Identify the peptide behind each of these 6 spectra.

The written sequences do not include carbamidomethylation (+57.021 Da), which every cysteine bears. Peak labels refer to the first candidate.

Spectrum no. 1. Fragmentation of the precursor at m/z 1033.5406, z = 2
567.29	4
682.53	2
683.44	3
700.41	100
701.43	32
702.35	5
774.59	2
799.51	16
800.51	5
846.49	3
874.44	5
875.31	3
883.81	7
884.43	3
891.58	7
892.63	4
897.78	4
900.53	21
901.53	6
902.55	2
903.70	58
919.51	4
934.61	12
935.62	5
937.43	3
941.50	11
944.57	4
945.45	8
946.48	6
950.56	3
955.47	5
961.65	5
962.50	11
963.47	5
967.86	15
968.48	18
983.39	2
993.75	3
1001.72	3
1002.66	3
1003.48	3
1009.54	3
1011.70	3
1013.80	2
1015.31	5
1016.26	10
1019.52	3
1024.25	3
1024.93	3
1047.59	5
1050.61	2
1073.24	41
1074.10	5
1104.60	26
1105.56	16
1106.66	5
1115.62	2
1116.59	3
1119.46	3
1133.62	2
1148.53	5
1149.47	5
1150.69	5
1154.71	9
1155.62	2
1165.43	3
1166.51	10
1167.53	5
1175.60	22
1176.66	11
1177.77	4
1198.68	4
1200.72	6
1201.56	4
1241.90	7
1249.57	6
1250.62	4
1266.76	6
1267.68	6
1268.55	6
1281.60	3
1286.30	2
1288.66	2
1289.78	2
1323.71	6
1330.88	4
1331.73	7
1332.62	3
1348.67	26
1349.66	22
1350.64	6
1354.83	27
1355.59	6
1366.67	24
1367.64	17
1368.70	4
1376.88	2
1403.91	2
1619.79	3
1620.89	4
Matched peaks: 700.41 = y7 | 701.43 = y7 M+1 | 799.51 = y8 | 800.51 = y8 M+1 | 874.44 = b8-NH3 | 891.58 = b8 | 892.63 = b8 M+1 | 900.53 = y9 | 901.53 = y9 M+1 | 934.61 = y18++ or a9 | 944.57 = b9-H2O | 945.45 = b9-NH3 | 946.48 = b9-NH3 M+1 | 962.50 = b9 | 963.47 = b9 M+1 | 1019.52 = b10 | 1047.59 = y10 | 1104.60 = y11 | 1105.56 = y11 M+1 | 1148.53 = b11-H2O | 1166.51 = b11 | 1167.53 = b11 M+1 | 1175.60 = y12 | 1176.66 = y12 M+1 | 1249.57 = b12-H2O | 1267.68 = b12 | 1268.55 = b12 M+1 | 1288.66 = y13 | 1348.67 = b13-H2O | 1366.67 = b13 | 1367.64 = b13 M+1 | 1619.79 = y16
Match: VVTFGCNLAGFTVPANSALK [99%]
PTMs: only the fixed ones
Matched intensity: 50%
Order not fixed by the main ion series: V1-F4, G5-N7, P14-K20

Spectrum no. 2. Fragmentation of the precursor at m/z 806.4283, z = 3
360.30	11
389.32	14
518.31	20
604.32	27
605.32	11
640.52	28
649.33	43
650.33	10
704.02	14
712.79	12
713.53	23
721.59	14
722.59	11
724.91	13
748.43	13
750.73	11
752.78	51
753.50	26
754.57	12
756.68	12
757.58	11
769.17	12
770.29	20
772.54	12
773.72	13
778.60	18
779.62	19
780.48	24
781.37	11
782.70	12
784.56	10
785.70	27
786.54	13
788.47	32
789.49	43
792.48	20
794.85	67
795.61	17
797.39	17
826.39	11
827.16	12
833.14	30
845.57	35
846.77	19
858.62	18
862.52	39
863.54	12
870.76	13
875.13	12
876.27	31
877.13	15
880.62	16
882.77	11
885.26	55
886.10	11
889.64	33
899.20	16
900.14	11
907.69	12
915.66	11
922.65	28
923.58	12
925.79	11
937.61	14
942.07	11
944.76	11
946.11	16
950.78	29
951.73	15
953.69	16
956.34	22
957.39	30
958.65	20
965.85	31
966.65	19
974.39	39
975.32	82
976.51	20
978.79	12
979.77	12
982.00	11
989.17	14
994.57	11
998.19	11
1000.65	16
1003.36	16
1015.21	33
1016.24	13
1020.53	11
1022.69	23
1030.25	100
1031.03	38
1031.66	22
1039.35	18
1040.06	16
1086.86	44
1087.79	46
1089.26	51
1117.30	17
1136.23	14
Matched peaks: 389.32 = y3 | 518.31 = y4 | 640.52 = b7 | 649.33 = y5 | 650.33 = y5 M+1 | 748.43 = y6 | 753.50 = b8 | 754.57 = b8 M+1 | 778.60 = b15++ | 833.14 = y14++ | 862.52 = y7 | 863.54 = y7 M+1 | 876.27 = b17-H2O++ | 885.26 = b17++ | 889.64 = y15++ | 946.11 = y16++ | 974.39 = y17++ | 1015.21 = b19++ | 1117.30 = y20++ | 1136.23 = b21++
Match: AITALGILNTMETILNVMENQK [99%]
PTMs: none
Matched intensity: 23%
Order not fixed by the main ion series: A1-I2, T3-L5, N9-L15, N20-Q21

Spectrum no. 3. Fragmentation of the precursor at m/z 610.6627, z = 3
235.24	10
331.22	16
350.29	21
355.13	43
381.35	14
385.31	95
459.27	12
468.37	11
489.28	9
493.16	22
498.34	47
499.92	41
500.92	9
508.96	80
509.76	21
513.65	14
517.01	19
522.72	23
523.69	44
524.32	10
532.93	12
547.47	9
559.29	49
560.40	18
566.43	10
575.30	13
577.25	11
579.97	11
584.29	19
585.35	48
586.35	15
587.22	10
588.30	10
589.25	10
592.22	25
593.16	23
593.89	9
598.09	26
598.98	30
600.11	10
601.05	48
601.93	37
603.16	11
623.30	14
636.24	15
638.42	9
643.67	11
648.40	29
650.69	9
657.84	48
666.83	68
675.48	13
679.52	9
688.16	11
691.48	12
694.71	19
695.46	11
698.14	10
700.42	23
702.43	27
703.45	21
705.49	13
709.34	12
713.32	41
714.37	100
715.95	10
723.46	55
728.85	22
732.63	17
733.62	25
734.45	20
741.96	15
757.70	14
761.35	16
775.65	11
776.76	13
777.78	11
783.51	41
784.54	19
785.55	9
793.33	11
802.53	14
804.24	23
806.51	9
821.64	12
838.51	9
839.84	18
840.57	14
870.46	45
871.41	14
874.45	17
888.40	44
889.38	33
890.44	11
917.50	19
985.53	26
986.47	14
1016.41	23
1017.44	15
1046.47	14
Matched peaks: 385.31 = y3 | 459.27 = b7++ | 498.34 = y4 | 523.69 = b8++ | 559.29 = b9++ | 585.35 = y5 | 586.35 = y5 M+1 | 623.30 = b10++ | 666.83 = b11++ | 713.32 = y6 | 723.46 = b12++ | 804.24 = b6 | 917.50 = b7 | 1046.47 = b8
Match: REEFELLEAQSIPLR [99%]
PTMs: none
Matched intensity: 24%
Order not fixed by the main ion series: R1-L6, P13-R15

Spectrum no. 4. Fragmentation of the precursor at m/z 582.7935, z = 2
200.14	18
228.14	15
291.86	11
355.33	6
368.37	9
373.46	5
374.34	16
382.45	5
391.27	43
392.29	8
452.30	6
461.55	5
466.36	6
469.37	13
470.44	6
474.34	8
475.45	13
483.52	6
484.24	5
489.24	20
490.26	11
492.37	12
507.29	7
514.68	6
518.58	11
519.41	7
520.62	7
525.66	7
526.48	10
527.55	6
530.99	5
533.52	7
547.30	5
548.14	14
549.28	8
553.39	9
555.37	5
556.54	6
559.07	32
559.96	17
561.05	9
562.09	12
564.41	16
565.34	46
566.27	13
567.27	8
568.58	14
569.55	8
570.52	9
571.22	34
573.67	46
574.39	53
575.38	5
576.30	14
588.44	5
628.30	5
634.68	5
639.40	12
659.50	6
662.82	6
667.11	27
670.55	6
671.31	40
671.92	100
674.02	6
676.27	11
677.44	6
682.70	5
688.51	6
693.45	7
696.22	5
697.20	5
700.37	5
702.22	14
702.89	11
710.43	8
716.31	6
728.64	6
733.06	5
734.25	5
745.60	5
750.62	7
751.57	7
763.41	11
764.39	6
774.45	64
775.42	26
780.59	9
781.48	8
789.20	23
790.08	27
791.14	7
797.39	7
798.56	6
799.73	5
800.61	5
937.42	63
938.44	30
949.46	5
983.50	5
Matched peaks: 200.14 = a2 | 228.14 = b2 | 374.34 = y4 | 391.27 = b3 | 392.29 = b3 M+1 | 469.37 = y8++ | 489.24 = y5 | 573.67 = prec-H2O++ | 588.44 = y6 | 676.27 = b5 | 677.44 = b5 M+1 | 763.41 = a6 | 774.45 = y7 | 775.42 = y7 M+1 | 937.42 = y8 | 938.44 = y8 M+1
Match: NLYWVDAGAR [99%]
PTMs: none
Matched intensity: 29%
Source protein: Sortilin-related receptor (CGI_10011205, K1QXA9)
Location: 808-817
Protein's organism: Magallana gigas
Order not fixed by the main ion series: N1-L2, A7-R10

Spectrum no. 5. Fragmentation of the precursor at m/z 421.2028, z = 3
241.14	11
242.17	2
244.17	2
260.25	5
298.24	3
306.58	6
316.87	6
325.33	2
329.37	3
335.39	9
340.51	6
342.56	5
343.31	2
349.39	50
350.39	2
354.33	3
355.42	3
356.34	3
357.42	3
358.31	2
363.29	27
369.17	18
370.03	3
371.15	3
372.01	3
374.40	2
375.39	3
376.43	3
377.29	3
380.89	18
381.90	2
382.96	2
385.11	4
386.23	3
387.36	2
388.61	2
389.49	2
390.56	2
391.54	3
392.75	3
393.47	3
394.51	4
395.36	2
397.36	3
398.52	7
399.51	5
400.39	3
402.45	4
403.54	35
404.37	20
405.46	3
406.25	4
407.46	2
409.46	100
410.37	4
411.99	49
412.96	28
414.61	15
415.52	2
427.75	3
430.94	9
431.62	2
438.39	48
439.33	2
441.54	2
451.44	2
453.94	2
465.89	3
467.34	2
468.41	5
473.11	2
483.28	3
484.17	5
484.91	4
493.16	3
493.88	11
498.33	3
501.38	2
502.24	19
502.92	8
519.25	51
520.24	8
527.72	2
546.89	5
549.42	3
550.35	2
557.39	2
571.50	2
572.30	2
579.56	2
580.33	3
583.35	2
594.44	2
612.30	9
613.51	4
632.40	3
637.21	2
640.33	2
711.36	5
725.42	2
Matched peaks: 241.14 = b2-H2O | 335.39 = y8+++ | 363.29 = b6-H2O++ | 369.17 = b3-H2O | 370.03 = b3-H2O M+1 | 380.89 = y6++ | 438.39 = y7++ | 493.88 = b8++ | 502.24 = b4 or y8++ | 519.25 = y4 | 520.24 = y4 M+1 | 612.30 = b5-H2O | 632.40 = y5
Match: EEQDKIDQEK [98%]
PTMs: none
Matched intensity: 30%
Order not fixed by the main ion series: D7-Q8, E9-K10

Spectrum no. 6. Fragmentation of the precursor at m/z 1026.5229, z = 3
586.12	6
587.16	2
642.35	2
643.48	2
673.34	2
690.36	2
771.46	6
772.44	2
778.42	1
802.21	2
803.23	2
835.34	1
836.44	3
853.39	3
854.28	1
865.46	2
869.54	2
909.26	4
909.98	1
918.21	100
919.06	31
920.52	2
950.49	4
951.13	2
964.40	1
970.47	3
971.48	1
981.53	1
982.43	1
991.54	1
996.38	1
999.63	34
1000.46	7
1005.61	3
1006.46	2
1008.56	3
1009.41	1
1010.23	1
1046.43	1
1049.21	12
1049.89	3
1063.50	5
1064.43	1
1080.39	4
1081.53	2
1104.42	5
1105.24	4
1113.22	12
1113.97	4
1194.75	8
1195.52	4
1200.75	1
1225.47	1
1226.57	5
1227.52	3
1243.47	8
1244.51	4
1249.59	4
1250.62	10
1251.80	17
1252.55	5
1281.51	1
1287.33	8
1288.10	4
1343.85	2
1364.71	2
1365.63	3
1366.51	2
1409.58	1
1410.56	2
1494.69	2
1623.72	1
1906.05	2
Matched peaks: 642.35 = y5-NH3 | 673.34 = b6-NH3 | 771.46 = y13++ | 836.44 = b7-NH3 | 853.39 = b7 | 854.28 = b7 M+1 | 869.54 = y15++ | 918.21 = y16++ | 970.47 = y8 | 971.48 = y8 M+1 | 999.63 = y17++ | 1049.21 = y18++ | 1063.50 = b9-NH3 | 1064.43 = b9-NH3 M+1 | 1080.39 = b9 | 1081.53 = b9 M+1 | 1113.22 = y19++ | 1194.75 = y20++ | 1226.57 = b10-NH3 | 1227.52 = b10-NH3 M+1 | 1243.47 = b10 | 1244.51 = b10 M+1 | 1251.80 = y21++ | 1287.33 = y22++
Match: DLYLANYQVYPPVEDQAKPLTNLQER [90%]
PTMs: none
Matched intensity: 62%
Order not fixed by the main ion series: D1-L4, P12-V13, E14-K18, P19-R26

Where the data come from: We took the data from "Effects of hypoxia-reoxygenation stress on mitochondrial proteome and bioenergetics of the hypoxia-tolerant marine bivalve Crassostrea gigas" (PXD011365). Taxonomy: Magallana gigas. Digestion of the proteins employed trypsin. Expect fragment mass errors of up to 0.5 m/z.